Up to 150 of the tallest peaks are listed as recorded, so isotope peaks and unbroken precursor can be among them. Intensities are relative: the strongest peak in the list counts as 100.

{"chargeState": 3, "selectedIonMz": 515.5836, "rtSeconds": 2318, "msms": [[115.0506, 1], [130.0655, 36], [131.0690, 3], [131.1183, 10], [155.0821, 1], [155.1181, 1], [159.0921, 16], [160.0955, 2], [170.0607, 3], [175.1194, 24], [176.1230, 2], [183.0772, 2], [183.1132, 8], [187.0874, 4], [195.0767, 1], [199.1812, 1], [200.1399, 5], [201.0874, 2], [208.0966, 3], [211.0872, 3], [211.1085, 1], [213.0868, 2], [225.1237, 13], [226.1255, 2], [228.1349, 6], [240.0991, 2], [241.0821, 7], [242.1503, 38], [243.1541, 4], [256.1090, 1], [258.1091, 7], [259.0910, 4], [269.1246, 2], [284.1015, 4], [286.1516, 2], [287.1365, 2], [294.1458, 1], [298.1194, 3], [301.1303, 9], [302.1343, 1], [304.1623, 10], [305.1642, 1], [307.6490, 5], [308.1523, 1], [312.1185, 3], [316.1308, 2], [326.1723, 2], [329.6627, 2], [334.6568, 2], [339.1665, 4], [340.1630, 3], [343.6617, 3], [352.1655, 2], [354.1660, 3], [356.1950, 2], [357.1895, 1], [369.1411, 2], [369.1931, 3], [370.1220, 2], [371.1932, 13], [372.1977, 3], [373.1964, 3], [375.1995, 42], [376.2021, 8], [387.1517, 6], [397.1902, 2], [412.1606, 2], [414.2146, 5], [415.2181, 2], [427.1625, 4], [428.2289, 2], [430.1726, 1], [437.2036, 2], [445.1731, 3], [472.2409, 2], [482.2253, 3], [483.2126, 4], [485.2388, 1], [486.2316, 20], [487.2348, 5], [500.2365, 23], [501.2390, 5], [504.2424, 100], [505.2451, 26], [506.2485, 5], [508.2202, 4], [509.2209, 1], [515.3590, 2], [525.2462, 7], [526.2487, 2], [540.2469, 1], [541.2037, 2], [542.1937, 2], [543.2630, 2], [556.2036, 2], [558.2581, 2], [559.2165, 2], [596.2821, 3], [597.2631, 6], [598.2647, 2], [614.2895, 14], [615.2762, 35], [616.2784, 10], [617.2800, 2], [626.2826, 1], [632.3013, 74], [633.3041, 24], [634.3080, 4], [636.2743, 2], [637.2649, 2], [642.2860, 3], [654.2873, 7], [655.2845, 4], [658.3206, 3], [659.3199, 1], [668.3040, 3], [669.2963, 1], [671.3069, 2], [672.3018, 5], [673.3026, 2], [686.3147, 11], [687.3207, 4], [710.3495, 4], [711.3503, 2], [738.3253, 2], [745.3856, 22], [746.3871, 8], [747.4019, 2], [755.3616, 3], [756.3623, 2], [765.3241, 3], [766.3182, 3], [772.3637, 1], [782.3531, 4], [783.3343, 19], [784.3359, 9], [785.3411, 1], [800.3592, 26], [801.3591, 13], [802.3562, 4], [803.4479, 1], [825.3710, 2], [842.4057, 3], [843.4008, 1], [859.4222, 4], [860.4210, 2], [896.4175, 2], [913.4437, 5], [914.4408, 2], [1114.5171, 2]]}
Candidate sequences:
1. LQEEWNLQEAER (confidence 99%)
Modifications: none | Calculated mass: 1543.7267 Da | Share of listed intensity explained: 78% | Bonds covered: 10 of 11 | Protein: DNA-dependent metalloprotease SPRTN (SPRTN, Q9H040) | Observed mass: 1543.729 Da | Order not shown by the fragments: L1-Q2
Ion assignments: 159.0921 immonium W; 160.0955 immonium W M+1; 175.1194 y1; 176.1230 y1 M+1; 183.0772 int EA-H2O; 200.1399 int NL-CO; 201.0874 int EA; 225.1237 b2-NH3; 226.1255 b2-NH3 M+1; 228.1349 int NL; 240.0991 int QE-H2O; 241.0821 int EE-H2O; 242.1503 b2; 243.1541 b2 M+1; 258.1091 int QE; 259.0910 int EE; 286.1516 y2-H2O; 287.1365 y2-NH3; 298.1194 int EW-H2O; 301.1303 int WN; 302.1343 int WN M+1; 304.1623 y2; 305.1642 y2 M+1; 307.6490 y5-H2O++; 308.1523 y5-H2O++ M+1; 316.1308 int EW; 354.1660 b3-NH3; 356.1950 int NLQ; 357.1895 y3-H2O; 369.1411 int QEE-H2O; 371.1932 b3; 372.1977 b3 M+1; 373.1964 y6++; 375.1995 y3; 376.2021 y3 M+1; 387.1517 int QEE; 412.1606 int EWN-H2O; 414.2146 int WNL; 415.2181 int WNL M+1; 427.1625 int EEW-H2O; 430.1726 int EWN; 445.1731 int EEW; 472.2409 a4; 482.2253 b4-H2O; 483.2126 b4-NH3; 485.2388 int NLQE; 486.2316 y4-H2O; 487.2348 y4-H2O M+1; 500.2365 b4; 501.2390 b4 M+1; 504.2424 y4; 505.2451 y4 M+1; 506.2485 y4 M+2; 559.2165 int EEWN; 614.2895 y5-H2O; 615.2762 y5-NH3; 616.2784 y5-NH3 M+1; 617.2800 y5-NH3 M+2; 632.3013 y5; 633.3041 y5 M+1; 634.3080 y5 M+2; 658.3206 a5; 659.3199 a5 M+1; 668.3040 b5-H2O; 686.3147 b5; 687.3207 b5 M+1; 745.3856 y6; 746.3871 y6 M+1; 772.3637 a6; 782.3531 b6-H2O; 783.3343 b6-NH3; 784.3359 b6-NH3 M+1; 785.3411 b6-NH3 M+2; 800.3592 b6; 801.3591 b6 M+1; 802.3562 b6 M+2; 842.4057 y7-NH3; 859.4222 y7; 860.4210 y7 M+1; 896.4175 b7-NH3; 913.4437 b7; 914.4408 b7 M+1

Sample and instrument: The biological source of the sample is Homo sapiens. Protease used: trypsin. Fragmentation = HCD.